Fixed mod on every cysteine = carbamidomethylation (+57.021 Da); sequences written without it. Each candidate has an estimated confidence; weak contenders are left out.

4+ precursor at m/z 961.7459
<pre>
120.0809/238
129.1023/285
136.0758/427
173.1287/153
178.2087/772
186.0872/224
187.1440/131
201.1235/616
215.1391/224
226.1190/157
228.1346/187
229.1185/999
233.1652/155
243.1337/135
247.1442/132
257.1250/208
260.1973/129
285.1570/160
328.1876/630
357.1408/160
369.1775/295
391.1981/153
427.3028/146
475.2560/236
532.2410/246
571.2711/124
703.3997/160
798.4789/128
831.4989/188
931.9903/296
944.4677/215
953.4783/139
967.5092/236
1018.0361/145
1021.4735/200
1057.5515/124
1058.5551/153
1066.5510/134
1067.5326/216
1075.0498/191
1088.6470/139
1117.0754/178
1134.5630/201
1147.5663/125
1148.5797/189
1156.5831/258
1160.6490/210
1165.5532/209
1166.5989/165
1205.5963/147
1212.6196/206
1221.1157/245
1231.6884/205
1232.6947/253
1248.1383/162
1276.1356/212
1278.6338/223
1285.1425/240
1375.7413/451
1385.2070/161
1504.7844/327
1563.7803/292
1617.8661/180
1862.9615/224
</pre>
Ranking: not identified

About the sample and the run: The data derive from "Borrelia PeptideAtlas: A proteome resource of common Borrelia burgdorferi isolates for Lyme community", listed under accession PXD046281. The sample under study is from Borreliella burgdorferi. The sample: run type: fraction series; strain: B31-5A4; extract: total proteome, high pH reversed-phase fractionation; fraction: fraction 5.